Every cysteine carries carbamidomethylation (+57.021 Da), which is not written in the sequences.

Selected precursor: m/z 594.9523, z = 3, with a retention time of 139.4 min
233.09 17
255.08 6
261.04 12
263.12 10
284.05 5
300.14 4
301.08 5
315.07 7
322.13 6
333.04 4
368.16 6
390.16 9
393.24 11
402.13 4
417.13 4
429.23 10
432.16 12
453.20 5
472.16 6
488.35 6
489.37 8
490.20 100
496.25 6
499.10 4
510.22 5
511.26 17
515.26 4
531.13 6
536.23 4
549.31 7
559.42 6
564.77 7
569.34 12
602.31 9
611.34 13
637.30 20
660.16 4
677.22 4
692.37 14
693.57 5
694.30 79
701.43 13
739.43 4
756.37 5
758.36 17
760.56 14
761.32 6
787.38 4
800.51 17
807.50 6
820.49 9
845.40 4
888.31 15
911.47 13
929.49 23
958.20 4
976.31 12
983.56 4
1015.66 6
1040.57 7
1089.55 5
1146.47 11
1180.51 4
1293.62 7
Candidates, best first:
- TSLYGHGEMLGFPSMR | almost certain
Molecular formula: C78H119N21O23S2 | Calculated mass: 1781.8229 Da | Precursor error: +6.8 ppm | Explained intensity: 43% | Bonds covered: 8 of 15 | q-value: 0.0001
Fragment matches:
- b4 2+, 233.09
- b3-H2O, 284.05
- y3, 393.24
- y4-H2O, 472.16
- y4, 490.20
- b10-H2O 2+, 536.23
- b11-H2O 2+, 564.77
- y5, 637.30
- y6-NH3, 677.22
- y6, 694.30
- b14 2+, 739.43
- y7, 807.50
- b8, 845.40
- b9, 976.31
- b10, 1089.55
- b11, 1146.47
- b12, 1293.62

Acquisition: The sample under study is from Leishmania donovani. Enzyme used for proteolysis: trypsin. MS/MS acquired on LTQ Orbitrap Velos. Fragments were measured at unit resolution, so match them within 0.5 m/z.